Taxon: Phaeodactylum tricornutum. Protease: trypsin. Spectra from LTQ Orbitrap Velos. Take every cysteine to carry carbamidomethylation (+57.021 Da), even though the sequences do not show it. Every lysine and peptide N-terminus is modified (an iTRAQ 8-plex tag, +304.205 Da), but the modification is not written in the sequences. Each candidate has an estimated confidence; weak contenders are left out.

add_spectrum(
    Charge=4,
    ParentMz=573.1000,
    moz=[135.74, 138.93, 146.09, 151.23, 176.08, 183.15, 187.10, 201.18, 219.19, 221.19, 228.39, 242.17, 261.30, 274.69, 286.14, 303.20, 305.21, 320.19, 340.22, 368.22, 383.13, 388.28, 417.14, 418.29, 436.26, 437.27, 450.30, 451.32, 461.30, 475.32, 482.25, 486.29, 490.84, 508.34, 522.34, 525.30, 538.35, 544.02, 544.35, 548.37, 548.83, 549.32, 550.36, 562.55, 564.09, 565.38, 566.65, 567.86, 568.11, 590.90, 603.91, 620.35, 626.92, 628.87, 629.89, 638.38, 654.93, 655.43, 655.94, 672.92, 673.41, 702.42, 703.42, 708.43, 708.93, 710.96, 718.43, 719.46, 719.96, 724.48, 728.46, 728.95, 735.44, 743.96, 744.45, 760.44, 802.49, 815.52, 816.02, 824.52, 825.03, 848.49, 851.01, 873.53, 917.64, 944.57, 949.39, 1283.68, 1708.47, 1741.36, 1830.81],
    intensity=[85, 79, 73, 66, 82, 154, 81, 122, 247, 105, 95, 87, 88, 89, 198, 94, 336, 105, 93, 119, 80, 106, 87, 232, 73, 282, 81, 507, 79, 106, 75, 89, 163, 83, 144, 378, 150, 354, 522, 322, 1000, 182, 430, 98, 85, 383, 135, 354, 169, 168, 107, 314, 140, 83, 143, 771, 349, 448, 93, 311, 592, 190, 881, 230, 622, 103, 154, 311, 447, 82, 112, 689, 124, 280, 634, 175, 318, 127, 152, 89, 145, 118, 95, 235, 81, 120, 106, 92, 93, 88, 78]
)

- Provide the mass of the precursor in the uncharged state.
  By the relation M = (m/z − 1.00728) × 4, M is 2288.371 Da.

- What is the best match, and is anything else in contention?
  IGLDVAASEFKVK, very strong, 99%

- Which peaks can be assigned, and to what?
    451.32 y(1)
  565.38 y(4)++
  629.89 y(5)++
  673.41 y(6)++
  708.93 y(7)++
  744.45 y(8)++
  418.29 b(1)
  475.32 b(2)
  703.42 b(4)
  802.49 b(5)
  873.53 b(6)
  944.57 b(7)
  735.44 y(8)-H2O++
  305.21 cleaved tag

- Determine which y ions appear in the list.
  y1, y4, y5, y6, y7 and y8.

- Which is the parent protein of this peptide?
  phosphopyruvate hydratase (Q5WQL9), residues 226 to 238.

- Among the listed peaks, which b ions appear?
  b1, b2, b4, b5, b6 and b7.